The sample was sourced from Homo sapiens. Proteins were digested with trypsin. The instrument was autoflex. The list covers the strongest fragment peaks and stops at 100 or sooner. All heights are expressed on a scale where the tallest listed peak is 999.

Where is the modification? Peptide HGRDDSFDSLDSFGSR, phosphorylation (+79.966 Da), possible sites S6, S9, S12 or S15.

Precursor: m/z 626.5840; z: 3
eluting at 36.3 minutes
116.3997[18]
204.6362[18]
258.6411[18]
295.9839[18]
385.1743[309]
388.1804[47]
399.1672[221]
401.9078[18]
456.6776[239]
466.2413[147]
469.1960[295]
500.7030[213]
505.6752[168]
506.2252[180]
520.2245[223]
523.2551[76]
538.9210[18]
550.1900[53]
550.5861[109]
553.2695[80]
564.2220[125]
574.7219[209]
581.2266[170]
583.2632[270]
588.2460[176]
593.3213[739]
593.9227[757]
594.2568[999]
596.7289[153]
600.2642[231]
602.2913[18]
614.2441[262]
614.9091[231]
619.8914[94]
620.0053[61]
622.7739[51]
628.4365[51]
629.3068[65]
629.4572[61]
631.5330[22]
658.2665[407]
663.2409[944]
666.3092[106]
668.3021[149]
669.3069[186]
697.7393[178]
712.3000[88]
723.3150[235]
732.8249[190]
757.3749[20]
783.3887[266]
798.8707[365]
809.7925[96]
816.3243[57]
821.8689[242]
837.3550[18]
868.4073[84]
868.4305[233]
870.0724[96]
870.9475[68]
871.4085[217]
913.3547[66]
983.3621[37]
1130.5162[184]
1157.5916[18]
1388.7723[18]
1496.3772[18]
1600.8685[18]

The location is S6: HGRDDS[Phospho]FDSLDSFGSR. Evidence: b8++ at 505.6752, y8+ at 868.4073 and y10+ at 1130.5162. Fits S6. Does not fit S9. For b8++ at 505.6752, b11++ at 663.2409 and y10+ at 1130.5162, S6 gives a match and placement on S12 gives none. With the modification on S6 there is a fit to b8++ at 505.6752, b11++ at 663.2409 and y10+ at 1130.5162; with it on S15 there is not.

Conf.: 99%
Interpreted peaks: b7-H3PO4++ 399.1672, b8-H3PO4++ 456.6776, y4+ 466.2413, b8++ 505.6752, y5+ 553.2695, b5-NH3+ 564.2220, prec-H3PO4+++ 593.9227, prec-H3PO4+++ 13C 594.2568, b10-H2O++ 596.7289, y11-H3PO4++ 600.2642, b11-H3PO4++ 614.2441, b11++ 663.2409, y6+ 668.3021, y15-H3PO4++ 821.8689, y8+ 868.4073, y10+ 1130.5162